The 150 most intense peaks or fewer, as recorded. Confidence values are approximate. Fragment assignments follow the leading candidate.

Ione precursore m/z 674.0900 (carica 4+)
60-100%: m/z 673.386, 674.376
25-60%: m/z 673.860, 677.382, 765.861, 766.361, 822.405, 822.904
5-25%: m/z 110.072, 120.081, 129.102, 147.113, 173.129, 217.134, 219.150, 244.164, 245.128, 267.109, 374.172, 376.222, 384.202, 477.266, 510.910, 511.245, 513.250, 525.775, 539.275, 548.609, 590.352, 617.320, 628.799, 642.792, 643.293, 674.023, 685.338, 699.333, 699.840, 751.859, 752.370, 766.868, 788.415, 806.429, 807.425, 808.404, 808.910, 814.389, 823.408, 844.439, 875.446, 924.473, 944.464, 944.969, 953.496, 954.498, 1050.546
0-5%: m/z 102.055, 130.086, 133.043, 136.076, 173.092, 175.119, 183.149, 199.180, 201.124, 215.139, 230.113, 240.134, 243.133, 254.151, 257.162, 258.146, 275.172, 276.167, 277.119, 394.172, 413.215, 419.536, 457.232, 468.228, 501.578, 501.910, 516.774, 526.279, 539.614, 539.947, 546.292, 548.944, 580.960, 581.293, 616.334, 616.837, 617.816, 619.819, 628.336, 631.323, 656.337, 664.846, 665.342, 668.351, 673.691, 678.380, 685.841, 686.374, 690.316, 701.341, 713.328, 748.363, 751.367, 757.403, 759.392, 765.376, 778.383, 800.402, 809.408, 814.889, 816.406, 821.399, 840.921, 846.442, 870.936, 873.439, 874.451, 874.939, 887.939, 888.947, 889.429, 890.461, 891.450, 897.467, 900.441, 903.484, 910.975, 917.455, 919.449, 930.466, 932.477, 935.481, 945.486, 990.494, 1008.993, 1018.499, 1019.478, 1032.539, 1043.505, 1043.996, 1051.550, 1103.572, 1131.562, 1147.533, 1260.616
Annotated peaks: 102.055 immonium E, 110.072 immonium H, 120.081 immonium F, 129.102 y1-H2O, 130.086 y1-NH3, 133.043 immonium C(cam), 147.113 y1, 173.129 internal-SL-CO, 201.124 internal-SL, 215.139 internal-LT, 217.134 internal-PF-CO, 219.150 a2, 230.113 internal-TQ, 243.133 internal-EI, 245.128 internal-PF, 257.162 y2-H2O, 258.146 y2-NH3, 267.109 internal-HE, 275.172 y2, 277.119 internal-FE, 374.172 internal-PFE, 376.222 y3, 384.202 b3, 477.266 y4, 510.910 b12 3+, 511.245 b12 3+ isotope, 513.250 b4, 516.774 y9-H2O 2+, 525.775 y9 2+, 526.279 y9 2+ isotope, 548.609 b13 3+, 548.944 b13 3+ isotope, 580.960 b14 3+, 581.293 b14 3+ isotope, 590.352 y5, 677.382 y6, 678.380 y6 isotope, 701.341 b11 2+, 713.328 b6, 765.861 b12 2+, 766.361 b12 2+ isotope, 766.868 b12 2+ 2nd isotope, 788.415 y7-H2O, 806.429 y7, 816.406 y20 3+, 822.405 b13 2+, 822.904 b13 2+ isotope, 823.408 b13 2+ 2nd isotope, 870.936 b14 2+, 935.481 y8-H2O, 944.464 b15 2+, 944.969 b15 2+ isotope, 953.496 y8, 954.498 y8 isotope, 1008.993 b16 2+, 1032.539 y9-H2O, 1043.505 b17-H2O 2+, 1050.546 y9, 1051.550 y9 isotope
Suggested sequence: FVHEAEKFRPC[Carbamidomethyl]EIPFESLTTQK - 0.99
Modifications: carbamidomethylation on C11; Theoretical neutral mass: 2692.3319 Da; Mass error: -0.4 ppm; Backbone bonds with an ion: 15 of 21; Observed mass: 2692.331 Da; Order not fixed by the main ion series: F1-V2, A5-E6, K7-C11

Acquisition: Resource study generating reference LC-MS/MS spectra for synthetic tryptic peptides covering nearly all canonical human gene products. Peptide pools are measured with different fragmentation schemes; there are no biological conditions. Conditions of this sample: run type: standard. The spectra were recorded with HCD fragmentation. The peptides are synthetic standards.